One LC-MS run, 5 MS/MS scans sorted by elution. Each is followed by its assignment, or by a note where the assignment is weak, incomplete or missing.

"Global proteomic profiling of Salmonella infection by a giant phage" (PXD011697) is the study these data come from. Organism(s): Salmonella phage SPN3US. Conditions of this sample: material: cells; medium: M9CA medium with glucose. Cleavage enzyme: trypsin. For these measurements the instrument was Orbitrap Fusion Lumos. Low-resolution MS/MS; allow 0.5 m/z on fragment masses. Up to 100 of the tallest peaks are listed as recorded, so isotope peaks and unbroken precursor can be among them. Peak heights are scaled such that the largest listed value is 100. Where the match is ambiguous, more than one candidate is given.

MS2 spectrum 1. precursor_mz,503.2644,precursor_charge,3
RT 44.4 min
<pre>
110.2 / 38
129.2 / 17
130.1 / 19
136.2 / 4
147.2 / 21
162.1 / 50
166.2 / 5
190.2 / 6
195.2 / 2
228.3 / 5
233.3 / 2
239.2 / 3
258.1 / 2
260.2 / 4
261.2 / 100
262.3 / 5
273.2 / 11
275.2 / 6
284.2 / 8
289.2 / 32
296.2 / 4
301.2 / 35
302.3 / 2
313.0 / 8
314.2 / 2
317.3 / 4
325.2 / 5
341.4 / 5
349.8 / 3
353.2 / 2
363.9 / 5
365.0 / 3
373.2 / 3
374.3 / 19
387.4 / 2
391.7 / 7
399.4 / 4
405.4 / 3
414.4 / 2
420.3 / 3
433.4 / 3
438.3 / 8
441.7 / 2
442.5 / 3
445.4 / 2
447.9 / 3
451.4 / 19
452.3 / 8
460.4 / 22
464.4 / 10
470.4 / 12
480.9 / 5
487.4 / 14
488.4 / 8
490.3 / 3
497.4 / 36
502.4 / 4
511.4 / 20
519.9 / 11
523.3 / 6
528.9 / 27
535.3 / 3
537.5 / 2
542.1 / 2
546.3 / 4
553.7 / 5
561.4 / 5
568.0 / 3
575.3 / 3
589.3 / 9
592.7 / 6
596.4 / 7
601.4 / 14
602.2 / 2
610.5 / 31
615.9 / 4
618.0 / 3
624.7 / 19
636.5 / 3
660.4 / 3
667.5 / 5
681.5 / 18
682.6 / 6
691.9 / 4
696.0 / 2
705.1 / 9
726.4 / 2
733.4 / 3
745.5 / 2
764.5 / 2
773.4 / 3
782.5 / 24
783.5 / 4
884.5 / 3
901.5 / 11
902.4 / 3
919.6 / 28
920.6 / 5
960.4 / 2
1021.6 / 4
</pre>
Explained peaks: 110.2 immonium H, 129.2 y1-H2O, 130.1 y1-NH3, 136.2 immonium Y, 147.2 y1, 260.2 y2, 261.2 a2, 289.2 b2, 317.3 y3, 374.3 y4, 451.4 y9-H2O^2+, 460.4 y9^2+, 470.4 y5-NH3, 487.4 y5, 497.4 precursor-H2O^3+, 511.4 b8^2+, 519.9 y10-H2O^2+, 528.9 y10^2+, 589.3 b4, 596.4 b10^2+, 601.4 y11-H2O^2+, 610.5 y11^2+, 624.7 b11^2+, 681.5 y7, 682.6 y7 13C, 691.9 y12^2+, 726.4 b5, 782.5 y8, 783.5 y8 13C, 884.5 b7, 919.6 y9, 920.6 y9 13C, 1021.6 b8
Candidate: [+26.0157]-VYYHHTGHIGGIK
Assignment confidence: 0.85
Runners-up: something else [0.15]
Mass error: -1.2 ppm; Observed mass: 1506.771 Da

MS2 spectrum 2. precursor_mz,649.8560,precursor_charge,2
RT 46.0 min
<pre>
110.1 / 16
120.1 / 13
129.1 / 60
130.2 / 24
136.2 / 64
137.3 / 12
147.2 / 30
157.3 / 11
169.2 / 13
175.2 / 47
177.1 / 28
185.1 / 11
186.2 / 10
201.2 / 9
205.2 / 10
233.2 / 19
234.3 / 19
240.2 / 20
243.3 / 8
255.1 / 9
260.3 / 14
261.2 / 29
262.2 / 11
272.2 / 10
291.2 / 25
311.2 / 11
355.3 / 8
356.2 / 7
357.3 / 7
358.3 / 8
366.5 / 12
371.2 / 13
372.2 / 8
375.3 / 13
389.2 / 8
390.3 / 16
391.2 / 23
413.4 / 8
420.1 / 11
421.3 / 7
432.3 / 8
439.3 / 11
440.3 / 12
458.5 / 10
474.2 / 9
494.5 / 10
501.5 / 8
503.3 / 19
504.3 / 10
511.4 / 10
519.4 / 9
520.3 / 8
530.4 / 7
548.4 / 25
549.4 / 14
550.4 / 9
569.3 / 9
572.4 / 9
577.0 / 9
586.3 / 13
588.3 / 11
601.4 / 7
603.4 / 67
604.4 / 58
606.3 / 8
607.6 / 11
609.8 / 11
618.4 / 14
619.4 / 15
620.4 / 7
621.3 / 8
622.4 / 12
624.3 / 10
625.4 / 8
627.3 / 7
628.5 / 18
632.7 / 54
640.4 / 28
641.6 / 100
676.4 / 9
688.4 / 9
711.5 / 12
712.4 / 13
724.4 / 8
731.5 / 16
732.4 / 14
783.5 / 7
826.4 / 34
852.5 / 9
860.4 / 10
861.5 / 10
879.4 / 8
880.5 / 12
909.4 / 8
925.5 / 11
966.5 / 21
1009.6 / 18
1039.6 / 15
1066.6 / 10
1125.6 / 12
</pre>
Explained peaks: nothing assigned
Candidate: not identified
Observed mass: 1297.697 Da

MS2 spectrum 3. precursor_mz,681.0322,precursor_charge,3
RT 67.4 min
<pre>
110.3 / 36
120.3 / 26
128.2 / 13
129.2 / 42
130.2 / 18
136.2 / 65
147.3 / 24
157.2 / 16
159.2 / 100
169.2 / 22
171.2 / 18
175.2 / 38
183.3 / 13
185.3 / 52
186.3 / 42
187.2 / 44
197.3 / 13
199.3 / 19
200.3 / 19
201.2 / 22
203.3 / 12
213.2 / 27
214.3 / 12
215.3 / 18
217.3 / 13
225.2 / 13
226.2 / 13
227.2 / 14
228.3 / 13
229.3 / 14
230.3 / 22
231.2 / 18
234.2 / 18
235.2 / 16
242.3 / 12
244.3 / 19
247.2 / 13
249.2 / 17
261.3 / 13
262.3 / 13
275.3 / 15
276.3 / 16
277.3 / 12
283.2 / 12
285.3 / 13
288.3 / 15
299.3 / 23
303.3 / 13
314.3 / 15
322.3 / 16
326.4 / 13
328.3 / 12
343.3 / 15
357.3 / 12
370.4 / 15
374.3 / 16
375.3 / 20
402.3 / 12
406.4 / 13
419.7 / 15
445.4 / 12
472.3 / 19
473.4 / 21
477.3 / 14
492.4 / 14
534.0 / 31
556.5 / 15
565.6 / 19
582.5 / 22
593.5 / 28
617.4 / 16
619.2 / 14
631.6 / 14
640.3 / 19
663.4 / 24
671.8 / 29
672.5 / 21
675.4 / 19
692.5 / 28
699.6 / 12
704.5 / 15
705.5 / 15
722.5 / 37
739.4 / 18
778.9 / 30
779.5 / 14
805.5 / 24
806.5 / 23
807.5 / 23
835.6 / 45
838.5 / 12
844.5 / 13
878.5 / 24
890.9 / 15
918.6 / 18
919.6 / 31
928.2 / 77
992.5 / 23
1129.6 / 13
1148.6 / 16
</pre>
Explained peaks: 110.3 immonium H, 120.3 immonium F, 159.2 a2, 175.2 y1, 187.2 b2, 244.3 b3, 288.3 y2, 492.4 y4, 565.6 y10^2+, 582.5 b10^2+, 593.5 y5, 692.5 y6, 722.5 y12^2+, 778.9 y13^2+, 807.5 y7, 835.6 y14^2+, 878.5 y8, 928.2 y16^2+, 992.5 y9, 1129.6 y10
Candidate: SVGQLLK[+57.0215]EHNADVTGFIR
Assignment confidence: 0.70
Runners-up: something else [0.30]
Observed mass: 2040.075 Da

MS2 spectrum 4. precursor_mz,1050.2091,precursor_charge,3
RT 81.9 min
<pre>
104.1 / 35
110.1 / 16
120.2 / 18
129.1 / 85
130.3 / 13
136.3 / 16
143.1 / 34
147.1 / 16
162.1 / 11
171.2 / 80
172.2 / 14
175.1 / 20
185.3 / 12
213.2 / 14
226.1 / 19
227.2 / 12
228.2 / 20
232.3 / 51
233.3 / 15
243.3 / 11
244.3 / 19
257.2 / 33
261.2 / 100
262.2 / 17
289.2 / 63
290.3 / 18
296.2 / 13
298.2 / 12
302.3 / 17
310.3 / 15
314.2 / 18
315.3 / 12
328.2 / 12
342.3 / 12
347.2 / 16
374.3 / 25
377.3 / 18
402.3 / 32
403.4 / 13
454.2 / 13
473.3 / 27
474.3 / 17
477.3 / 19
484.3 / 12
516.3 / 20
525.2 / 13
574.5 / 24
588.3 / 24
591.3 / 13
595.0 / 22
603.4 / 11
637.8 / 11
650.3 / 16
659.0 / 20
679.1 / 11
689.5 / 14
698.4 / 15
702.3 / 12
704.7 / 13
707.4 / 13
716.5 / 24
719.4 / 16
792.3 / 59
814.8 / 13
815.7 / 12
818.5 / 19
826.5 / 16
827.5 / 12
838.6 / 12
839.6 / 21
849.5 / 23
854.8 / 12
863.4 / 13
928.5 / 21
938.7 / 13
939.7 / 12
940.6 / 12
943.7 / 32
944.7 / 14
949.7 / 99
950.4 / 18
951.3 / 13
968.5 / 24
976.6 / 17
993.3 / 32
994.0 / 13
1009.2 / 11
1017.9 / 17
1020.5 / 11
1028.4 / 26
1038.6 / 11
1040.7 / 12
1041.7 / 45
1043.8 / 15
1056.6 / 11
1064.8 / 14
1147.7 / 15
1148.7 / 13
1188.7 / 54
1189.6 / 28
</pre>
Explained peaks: 104.1 immonium M, 120.2 immonium F, 129.1 y1-H2O, 136.3 immonium Y, 143.1 a2, 147.1 y1, 171.2 b2, 261.2 y2, 302.3 b3, 374.3 y3, 473.3 y4, 588.3 y5, 595.0 y10^2+, 716.5 y6, 863.4 y7, 949.7 y24^3+, 976.6 y8, 993.3 y25^3+, 1020.5 b9, 1064.8 y18^2+, 1188.7 y10, 1189.6 y10 13C
Candidate: VAMPSEYNKVEYFSSVKPDLFKDVINK with an M+1 precursor
Assignment confidence: 0.99
Runners-up: n/a
Observed mass: 3147.605 Da (M+1 peak)

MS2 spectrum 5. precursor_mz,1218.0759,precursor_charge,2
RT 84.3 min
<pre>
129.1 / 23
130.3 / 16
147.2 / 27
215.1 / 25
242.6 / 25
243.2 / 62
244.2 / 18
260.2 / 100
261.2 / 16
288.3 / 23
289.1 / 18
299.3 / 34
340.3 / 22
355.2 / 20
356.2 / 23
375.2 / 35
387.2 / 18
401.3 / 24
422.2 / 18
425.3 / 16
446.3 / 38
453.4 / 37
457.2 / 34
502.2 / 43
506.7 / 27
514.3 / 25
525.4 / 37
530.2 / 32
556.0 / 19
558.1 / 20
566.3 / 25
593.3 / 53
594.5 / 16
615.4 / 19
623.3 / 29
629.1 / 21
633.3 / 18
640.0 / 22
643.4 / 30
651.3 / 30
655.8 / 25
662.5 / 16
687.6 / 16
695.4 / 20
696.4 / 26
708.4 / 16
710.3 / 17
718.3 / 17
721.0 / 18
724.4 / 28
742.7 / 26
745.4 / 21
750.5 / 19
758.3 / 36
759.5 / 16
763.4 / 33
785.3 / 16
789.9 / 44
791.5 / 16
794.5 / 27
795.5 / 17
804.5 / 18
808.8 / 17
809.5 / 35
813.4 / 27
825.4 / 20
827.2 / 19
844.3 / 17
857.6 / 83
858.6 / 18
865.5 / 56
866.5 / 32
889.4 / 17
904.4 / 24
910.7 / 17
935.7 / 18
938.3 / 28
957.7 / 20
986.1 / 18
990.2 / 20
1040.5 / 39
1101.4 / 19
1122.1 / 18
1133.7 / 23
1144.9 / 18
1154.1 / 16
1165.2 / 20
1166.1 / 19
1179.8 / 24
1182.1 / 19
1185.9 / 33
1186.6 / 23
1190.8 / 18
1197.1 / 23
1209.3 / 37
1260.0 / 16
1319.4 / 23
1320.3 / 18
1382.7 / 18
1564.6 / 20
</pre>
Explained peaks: 129.1 y1-H2O, 147.2 y1, 215.1 a2, 243.2 b2, 260.2 y2, 356.2 b3, 375.2 y3, 446.3 y4, 457.2 b4, 514.3 b5, 593.3 y5, 594.5 y5 13C, 615.4 a6, 643.4 b6, 708.4 y6, 724.4 b7-H2O, 789.9 y13^2+, 857.6 b8, 858.6 b8 13C, 990.2 y17^2+, 1040.5 y18^2+, 1209.3 precursor-H2O^2+
Candidate: LEITGEVDPHTGW[+31.9898]IM[+15.9949]DFADLK
Assignment confidence: 0.80
Runners-up: something else [0.20]
Observed mass: 2434.137 Da